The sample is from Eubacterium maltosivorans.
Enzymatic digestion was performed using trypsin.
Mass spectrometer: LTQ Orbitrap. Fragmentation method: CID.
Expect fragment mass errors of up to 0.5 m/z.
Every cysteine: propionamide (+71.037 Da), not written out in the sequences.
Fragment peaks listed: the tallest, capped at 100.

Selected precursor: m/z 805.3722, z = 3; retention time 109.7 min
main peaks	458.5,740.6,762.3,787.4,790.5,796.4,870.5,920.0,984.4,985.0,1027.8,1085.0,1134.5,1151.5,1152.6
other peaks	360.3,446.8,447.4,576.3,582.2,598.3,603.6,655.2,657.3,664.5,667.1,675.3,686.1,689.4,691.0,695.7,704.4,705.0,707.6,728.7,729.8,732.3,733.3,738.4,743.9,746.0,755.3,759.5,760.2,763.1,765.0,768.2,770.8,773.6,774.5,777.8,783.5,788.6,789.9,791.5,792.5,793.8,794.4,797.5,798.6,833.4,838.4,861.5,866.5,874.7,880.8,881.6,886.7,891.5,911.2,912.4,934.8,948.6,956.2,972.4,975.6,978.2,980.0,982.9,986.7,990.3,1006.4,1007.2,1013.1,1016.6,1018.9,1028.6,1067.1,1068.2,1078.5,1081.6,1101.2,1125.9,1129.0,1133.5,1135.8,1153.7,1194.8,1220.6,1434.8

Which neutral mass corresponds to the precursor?
2413.095 Da, where the mass equals 3 times (m/z − 1.00728).

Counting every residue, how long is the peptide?
21 amino acid residues.

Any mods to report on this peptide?
The answer is no.

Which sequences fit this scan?
1. NKGEWAYTMIDVDSEVESNVK - high, 99%

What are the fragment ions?
1134.5  b20^2
984.4  b17^2
1027.8  b18^2
870.5  b15^2
787.4  y7-17
762.3  b13^2
1085.0  b19^2
920.0  b16^2
675.3  y6
705.0  b12^2
1018.9  b18-18^2
576.3  y5
1006.4  y9
774.5  y14-18^2
447.4  y4
1220.6  y11
1125.9  b20-18^2 or b20-17^2
1007.2  y9 iso1
783.5  y14^2
360.3  y3
657.3  y6-18

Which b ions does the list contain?
b12, b13, b15, b16, b17, b18, b19 and b20.

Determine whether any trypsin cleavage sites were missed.
Count: 1. Location: after K2.